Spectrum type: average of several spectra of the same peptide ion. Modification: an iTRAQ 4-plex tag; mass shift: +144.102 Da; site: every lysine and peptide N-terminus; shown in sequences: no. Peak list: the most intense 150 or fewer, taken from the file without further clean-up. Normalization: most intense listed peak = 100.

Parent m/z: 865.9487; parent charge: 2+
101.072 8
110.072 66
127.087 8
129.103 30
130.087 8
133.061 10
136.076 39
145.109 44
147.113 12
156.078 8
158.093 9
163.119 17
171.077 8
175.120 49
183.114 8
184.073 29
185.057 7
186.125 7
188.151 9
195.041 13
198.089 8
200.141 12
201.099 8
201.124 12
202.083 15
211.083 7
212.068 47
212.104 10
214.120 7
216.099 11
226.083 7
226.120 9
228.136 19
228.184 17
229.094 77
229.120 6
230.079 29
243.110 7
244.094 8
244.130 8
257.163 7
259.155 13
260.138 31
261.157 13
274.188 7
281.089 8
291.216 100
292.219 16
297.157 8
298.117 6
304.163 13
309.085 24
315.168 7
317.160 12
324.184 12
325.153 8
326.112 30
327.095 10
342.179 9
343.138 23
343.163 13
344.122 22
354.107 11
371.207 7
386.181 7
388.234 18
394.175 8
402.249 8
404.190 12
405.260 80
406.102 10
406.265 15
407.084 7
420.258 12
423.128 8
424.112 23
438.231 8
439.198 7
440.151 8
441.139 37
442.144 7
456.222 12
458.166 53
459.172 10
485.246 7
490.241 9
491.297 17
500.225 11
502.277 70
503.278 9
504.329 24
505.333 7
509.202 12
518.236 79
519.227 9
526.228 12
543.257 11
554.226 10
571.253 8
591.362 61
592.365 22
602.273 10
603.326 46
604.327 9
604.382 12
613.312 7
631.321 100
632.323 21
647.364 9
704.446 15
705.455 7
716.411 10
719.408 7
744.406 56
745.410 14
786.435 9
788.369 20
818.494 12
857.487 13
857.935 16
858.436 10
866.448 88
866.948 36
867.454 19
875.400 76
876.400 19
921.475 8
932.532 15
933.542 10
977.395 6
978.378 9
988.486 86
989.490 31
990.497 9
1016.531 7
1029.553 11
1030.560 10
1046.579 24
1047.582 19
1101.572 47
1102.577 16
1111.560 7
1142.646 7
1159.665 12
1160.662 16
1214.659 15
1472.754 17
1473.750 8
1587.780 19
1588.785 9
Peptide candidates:
1. NGSNLIISGNDNNVR | very high, 99%
Chemical formula: C67[13C]3H119N24[15N]O26
Order not shown by the fragments: G2-N4, G9-D11
Annotated peaks: y1 at 175.120, y2 at 274.188, y3 at 388.234, y4 at 502.277, y7 at 788.369, y8 at 875.400, y9 at 988.486, y10 at 1101.572, y11 at 1214.659, y14 at 1472.754, b1 at 259.155, y1-17 at 158.093, y2-17 at 257.163, y3-17 at 371.207, y4-17 at 485.246, b3-17 at 386.181, b4-17 at 500.225, b5-17 at 613.312, tag ion at 145.109, y4 M+1 at 503.278, y8 M+1 at 876.400, y9 M+1 at 989.490, y9 M+2 at 990.497, y10 M+1 at 1102.577, y14 M+1 at 1473.750

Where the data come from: Sample origin: Plasmodium falciparum. Fragmentation was carried out by HCD.